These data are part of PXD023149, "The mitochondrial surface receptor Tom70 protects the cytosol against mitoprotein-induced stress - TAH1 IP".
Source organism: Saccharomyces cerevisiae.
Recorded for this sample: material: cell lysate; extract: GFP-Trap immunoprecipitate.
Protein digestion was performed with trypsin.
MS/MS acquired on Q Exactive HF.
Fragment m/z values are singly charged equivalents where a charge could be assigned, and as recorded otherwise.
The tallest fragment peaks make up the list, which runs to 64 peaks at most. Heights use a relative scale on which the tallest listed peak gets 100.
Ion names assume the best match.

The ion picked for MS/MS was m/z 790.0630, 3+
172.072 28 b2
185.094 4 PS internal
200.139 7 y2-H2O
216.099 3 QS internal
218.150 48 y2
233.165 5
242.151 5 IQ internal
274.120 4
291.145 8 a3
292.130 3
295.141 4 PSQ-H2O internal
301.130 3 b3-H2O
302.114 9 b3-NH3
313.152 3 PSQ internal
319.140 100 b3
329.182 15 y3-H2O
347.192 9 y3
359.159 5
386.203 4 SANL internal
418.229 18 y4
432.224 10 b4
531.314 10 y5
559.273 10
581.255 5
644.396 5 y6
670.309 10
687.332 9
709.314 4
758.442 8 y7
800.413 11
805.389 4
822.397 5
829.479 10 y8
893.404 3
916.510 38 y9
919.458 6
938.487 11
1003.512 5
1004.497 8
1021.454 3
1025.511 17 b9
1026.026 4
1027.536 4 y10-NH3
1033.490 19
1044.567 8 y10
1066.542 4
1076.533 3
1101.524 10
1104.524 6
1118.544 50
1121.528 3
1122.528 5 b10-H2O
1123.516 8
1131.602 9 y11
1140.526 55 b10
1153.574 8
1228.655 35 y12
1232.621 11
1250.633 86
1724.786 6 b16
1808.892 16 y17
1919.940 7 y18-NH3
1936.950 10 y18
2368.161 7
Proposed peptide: NGFIQSLKDDPSQSANLLAEAK plus a sodium ion in place of a proton (+21.982 Da), site not determined, probability 90%
Protein match: Immunoglobulin G-binding protein A (spa, P38507)
Protein's organism: Staphylococcus aureus